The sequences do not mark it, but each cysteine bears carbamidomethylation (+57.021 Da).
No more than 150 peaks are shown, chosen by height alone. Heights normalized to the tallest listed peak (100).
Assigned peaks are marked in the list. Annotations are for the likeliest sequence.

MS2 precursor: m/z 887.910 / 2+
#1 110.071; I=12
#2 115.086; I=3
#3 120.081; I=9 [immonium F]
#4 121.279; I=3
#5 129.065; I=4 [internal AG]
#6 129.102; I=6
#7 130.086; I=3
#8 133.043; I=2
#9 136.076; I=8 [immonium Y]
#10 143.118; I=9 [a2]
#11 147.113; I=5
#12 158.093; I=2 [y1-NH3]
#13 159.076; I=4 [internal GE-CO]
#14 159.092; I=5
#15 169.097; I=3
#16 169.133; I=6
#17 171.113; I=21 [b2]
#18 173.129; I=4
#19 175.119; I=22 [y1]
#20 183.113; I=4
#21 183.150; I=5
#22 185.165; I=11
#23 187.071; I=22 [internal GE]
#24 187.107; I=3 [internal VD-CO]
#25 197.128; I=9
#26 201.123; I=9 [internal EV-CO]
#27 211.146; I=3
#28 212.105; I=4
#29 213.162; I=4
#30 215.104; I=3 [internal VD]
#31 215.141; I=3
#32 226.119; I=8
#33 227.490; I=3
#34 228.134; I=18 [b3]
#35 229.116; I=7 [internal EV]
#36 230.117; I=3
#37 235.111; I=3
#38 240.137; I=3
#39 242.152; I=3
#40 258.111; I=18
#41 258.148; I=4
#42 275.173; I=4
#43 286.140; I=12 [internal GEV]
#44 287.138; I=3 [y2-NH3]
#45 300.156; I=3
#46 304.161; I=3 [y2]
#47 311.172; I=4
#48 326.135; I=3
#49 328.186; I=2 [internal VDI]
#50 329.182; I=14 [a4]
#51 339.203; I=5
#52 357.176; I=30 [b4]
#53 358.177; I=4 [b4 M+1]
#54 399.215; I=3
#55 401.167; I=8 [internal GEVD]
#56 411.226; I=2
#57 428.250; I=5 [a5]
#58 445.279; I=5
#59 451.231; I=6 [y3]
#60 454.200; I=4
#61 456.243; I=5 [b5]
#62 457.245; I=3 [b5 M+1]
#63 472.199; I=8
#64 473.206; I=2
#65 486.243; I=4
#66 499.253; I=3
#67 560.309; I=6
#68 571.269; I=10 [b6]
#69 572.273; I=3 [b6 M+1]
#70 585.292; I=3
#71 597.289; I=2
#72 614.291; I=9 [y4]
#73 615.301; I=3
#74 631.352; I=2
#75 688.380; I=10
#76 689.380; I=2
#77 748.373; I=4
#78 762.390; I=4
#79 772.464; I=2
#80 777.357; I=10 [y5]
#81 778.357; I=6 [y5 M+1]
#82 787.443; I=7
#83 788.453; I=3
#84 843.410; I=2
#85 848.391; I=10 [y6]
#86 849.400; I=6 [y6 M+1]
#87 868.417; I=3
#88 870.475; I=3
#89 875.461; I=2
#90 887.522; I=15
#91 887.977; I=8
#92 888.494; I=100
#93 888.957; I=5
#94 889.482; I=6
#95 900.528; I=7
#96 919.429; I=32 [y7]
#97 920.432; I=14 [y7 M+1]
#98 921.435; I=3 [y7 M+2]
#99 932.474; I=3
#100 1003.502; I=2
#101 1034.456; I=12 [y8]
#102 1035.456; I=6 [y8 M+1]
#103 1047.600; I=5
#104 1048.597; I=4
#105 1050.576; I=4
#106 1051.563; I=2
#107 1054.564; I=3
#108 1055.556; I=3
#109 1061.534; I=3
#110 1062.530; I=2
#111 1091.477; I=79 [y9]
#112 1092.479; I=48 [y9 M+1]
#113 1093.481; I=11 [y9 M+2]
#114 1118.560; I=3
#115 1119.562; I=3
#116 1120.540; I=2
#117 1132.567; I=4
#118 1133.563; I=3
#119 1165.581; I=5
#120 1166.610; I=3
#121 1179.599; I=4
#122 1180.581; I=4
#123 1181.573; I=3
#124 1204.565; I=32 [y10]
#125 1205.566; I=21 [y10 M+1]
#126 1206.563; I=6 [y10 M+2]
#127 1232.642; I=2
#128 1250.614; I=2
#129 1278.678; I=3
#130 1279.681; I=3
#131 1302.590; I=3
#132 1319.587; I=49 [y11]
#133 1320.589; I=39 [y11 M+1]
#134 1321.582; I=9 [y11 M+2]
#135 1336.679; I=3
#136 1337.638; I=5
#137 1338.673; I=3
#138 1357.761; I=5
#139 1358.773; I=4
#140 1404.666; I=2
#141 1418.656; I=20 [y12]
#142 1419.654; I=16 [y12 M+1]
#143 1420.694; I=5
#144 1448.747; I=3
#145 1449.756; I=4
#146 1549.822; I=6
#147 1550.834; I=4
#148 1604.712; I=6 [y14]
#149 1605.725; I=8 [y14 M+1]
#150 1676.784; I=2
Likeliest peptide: VAGEVDIGDAAYYFER [good]
Modified residues: none
Formula: C80H115N19O27

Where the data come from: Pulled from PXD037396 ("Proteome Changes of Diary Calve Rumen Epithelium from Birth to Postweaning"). The sample was taken from Bos taurus. Sample conditions: strain: Holstein; material: rumen epithelium. Proteins were digested with trypsin. Mass spectrometer Q Exactive HF, fragmentation HCD.